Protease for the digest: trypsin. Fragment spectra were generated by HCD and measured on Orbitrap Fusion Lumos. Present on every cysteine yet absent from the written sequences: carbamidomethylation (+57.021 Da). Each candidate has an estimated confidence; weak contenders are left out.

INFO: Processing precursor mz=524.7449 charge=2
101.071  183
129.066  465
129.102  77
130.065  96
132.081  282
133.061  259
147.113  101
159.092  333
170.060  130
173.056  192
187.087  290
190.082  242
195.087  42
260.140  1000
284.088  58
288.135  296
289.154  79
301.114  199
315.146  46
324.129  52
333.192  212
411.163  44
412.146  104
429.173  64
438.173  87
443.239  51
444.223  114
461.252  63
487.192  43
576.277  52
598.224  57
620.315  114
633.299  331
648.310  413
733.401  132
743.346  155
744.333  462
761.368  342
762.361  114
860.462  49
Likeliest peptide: TWQGDQWK
Confidence: near certain
PTMs: none
Molecular formula: C48H65N13O14
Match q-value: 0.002
Precursor neutral mass: 1047.475 Da
Labelled peaks: 101.071 (Imm-Q); 129.102 (y1-H2O); 147.113 (y1); 159.092 (Imm-W); 173.056 (int(GD)); 260.140 (a2); 288.135 (b2); 301.114 (int(QGD)); 315.146 (int(WQ)); 333.192 (y2); 429.173 (int(QGDQ)); 443.239 (y3-H2O); 444.223 (y3-NH3); 461.252 (y3); 487.192 (int(WQGD)); 576.277 (y4); 633.299 (y5); 743.346 (y6-H2O); 744.333 (y6-NH3)